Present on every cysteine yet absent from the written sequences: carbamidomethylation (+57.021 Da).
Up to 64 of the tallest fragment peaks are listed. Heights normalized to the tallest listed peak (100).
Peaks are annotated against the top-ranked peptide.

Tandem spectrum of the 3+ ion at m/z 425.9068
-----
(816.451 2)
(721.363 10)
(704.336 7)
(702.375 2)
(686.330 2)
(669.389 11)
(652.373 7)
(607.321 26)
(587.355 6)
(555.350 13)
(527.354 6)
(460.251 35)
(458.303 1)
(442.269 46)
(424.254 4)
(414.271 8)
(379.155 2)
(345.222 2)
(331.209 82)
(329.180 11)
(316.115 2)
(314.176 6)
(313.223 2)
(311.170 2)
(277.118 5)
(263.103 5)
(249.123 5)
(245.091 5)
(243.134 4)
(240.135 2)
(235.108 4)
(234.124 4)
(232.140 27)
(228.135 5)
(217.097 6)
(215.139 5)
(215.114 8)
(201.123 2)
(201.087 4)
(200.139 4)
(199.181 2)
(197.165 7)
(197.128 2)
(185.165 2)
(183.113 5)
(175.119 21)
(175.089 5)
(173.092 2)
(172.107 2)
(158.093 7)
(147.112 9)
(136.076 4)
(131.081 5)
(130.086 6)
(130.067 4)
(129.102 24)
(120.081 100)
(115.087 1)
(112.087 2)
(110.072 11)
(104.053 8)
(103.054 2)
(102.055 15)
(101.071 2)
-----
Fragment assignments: y1 +R at 175.119; y2 +G at 232.140; y3 +V at 331.209; y4 +E at 460.251; y5 +F at 607.321; y6 +N at 721.363; b2 +KA at 200.139; b3 +E at 329.180; b4 +I at 442.269; b5 +I at 555.350; b6 +N at 669.389; y1-NH3 at 158.093; y2-NH3 at 215.114; y6-NH3 at 704.336; b2-NH3 at 183.113; b3-H2O at 311.170; b4-H2O at 424.254; b6-NH3 at 652.373; a4 at 414.271; a5 at 527.354; internal-AE-CO at 173.092; internal-AE at 201.087; internal-EI-CO at 215.139; internal-IN at 228.135; internal-EI at 243.134; internal-FE-CO at 249.123; internal-FE at 277.118; imm(E) at 102.055; imm(R-NH3) at 112.087; imm(F) at 120.081
ID: KAEIINFEVGR (very strong)
Modified residues: none
Formula: C57H94N16O17
Explained intensity: 77%
Protein: BRO1 domain-containing protein (NEMVEDRAFT_v1g181204, A7RRP2)
Protein positions: 374-384
Organism: Nematostella vectensis

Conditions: Taxonomy: Nematostella vectensis. Digestion of the proteins employed trypsin. MS/MS acquired on Q Exactive. Fragment m/z values are singly charged equivalents where a charge could be assigned, and as recorded otherwise.